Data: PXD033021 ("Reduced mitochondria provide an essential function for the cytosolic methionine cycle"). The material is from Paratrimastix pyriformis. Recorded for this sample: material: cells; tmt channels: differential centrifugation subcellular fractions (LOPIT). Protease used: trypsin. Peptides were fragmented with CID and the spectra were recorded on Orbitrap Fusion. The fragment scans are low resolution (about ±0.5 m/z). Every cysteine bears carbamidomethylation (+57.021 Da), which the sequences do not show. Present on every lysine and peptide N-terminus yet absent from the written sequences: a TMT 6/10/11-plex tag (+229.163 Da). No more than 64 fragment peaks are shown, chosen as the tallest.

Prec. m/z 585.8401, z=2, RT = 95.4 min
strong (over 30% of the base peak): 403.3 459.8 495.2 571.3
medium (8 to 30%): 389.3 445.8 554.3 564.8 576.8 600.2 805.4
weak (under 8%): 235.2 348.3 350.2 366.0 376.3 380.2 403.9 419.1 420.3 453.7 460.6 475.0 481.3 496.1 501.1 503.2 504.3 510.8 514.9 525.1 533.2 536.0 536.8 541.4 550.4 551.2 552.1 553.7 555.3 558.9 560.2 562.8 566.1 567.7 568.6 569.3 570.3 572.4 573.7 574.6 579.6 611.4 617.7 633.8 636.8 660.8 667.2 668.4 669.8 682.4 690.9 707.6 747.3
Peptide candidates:
1) LVEPHIAY | 0.95
Mods: only the fixed ones
Formula: C53[13C]4H88N11[15N]O14
Theoretical neutral mass: 1169.6647 Da
Matched intensity: 65%
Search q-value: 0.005
Protein: Multisubstrate pseudouridine synthase 7 (PAPYR_1242, A0ABQ8USG0)
Organism: Paratrimastix pyriformis
Measured neutral mass: 1169.666 Da
Cleavage: one end was not made by the enzyme
Order not fixed by the main ion series: L1-E3
Ions assigned: 403.3 b5^2, 459.8 b6^2, 495.2 b7^2, 503.2 y4, 504.3 y4 iso1, 554.3 b3-NH3, 555.3 b3-NH3 iso1, 571.3 b3, 572.4 b3 iso1, 576.8 precursor-H2O^2, 600.2 y5, 668.4 b4, 805.4 b5